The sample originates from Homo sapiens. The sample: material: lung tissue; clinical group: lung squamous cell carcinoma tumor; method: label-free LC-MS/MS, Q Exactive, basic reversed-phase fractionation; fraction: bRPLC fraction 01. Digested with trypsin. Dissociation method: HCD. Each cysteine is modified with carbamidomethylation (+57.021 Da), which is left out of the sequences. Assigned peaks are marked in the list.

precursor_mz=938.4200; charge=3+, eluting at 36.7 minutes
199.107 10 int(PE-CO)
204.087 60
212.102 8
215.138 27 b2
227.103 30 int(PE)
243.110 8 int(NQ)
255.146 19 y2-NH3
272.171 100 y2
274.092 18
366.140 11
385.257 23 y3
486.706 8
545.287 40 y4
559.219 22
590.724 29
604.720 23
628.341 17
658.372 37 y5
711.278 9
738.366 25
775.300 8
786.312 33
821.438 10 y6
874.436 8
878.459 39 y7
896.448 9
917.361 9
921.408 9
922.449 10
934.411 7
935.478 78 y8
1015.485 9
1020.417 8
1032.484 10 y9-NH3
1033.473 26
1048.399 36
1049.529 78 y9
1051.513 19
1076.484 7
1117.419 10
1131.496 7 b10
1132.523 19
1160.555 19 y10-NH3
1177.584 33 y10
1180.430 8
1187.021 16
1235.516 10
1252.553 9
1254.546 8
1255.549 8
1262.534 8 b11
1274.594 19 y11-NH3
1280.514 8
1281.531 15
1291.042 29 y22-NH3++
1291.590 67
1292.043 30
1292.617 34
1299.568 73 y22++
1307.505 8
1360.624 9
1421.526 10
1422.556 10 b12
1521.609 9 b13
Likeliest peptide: TIPEACRGDMMCVNQNGGYLCIPR isolated at M+1 - 85%
Mods: only the fixed ones
Explained intensity: 51%
Backbone bonds with an ion: 14 of 23
Measured neutral mass: 2812.238 Da (M+1 peak)